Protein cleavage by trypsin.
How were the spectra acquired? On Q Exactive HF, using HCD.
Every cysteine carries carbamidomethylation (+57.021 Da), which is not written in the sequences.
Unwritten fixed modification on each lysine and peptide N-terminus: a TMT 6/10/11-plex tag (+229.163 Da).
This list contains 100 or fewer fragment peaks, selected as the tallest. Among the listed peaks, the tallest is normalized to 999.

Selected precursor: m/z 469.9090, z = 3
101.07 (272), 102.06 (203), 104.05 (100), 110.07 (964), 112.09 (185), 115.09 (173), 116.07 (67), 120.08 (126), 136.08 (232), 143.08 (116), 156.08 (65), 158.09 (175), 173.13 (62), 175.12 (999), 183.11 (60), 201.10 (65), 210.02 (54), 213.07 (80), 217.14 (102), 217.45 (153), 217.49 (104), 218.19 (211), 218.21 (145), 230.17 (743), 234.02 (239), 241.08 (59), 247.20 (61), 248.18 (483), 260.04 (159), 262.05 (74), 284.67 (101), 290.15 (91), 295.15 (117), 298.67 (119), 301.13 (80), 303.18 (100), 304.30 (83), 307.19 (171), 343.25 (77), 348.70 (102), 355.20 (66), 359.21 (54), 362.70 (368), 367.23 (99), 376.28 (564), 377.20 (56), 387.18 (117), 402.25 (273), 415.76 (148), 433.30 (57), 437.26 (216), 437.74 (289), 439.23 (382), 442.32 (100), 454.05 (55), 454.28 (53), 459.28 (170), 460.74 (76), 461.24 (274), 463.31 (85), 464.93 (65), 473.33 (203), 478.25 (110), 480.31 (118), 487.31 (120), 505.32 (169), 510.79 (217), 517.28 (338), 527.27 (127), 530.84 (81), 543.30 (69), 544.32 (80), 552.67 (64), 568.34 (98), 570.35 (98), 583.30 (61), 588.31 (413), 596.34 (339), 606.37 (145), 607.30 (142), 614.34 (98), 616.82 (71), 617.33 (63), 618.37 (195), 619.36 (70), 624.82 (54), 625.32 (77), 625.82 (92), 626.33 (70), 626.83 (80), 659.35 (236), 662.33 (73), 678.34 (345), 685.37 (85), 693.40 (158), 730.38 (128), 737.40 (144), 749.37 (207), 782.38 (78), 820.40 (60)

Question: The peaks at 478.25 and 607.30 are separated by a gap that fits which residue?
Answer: Between the peaks lies a gap of 129.05, matching glutamate (E), for which the residue mass is 129.04.

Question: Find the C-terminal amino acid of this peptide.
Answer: Arginine, R.

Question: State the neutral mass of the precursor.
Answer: A neutral mass of 1406.705 Da follows from (m/z − 1.00728) × 3.

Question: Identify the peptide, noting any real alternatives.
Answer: {"M(ox)TEAAAADVQR": "firm"}

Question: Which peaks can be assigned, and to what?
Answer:
y1 175.12
y2 303.18
y3 402.25
y4 517.28
y5 588.31
y6 659.35
y7 730.38
b1 377.20
b2 478.25
b3 607.30
b4 678.34
b5 749.37
b6 820.40
y1-17 158.09
b3-64 543.30
b4-64 614.34
b5-64 685.37
immonium Q 101.07
immonium E 102.06
immonium M 104.05
immonium R-17 112.09
whole tag 230.17